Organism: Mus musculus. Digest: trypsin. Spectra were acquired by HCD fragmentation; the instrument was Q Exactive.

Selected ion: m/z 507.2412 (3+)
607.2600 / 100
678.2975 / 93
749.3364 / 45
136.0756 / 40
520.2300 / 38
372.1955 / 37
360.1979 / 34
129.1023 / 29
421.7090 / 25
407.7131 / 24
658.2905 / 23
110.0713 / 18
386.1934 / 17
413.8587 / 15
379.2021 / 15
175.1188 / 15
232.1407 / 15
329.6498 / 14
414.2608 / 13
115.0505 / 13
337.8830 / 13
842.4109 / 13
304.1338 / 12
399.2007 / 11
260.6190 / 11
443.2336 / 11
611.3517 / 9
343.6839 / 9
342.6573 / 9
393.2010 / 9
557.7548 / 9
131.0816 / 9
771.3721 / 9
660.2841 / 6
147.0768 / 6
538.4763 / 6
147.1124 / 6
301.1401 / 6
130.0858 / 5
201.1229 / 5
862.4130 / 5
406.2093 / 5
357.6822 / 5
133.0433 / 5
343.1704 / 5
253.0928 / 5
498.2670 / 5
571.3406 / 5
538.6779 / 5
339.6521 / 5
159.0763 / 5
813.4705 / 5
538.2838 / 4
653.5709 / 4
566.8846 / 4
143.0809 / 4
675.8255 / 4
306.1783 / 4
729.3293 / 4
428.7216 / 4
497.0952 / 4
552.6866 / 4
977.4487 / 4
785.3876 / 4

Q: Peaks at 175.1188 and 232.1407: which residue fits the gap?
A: The spacing comes out at 57.0219. That corresponds to glycine (G), residue mass 57.0215.

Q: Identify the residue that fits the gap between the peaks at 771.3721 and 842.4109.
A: A difference of 71.0388 is observed; it matches alanine (A), residue mass 71.0371.

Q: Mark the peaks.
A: 175.12 is y1; 232.14 is y2; 360.20 is y3; 520.23 is y4; 260.62 is y4++; 607.26 is y5; 304.13 is y5++; 678.30 is y6; 339.65 is y6++; 749.34 is y7; 862.41 is y8; 977.45 is y9; 557.75 is y10++; 406.21 is b2; 658.29 is b4; 329.65 is b4++; 771.37 is b5; 386.19 is b5++; 842.41 is b6; 421.71 is b6++; 343.17 is y3-NH3; 660.28 is y6-H2O; 131.08 is internal-AS-CO; 143.08 is internal-AA; 159.08 is internal-AS; 253.09 is internal-HD; 110.07 is Imm-H; 133.04 is Imm-C(cam); 136.08 is Imm-Y

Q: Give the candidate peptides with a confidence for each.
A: YK(+114.04)HDLAASC(+57.02)QGR [very strong]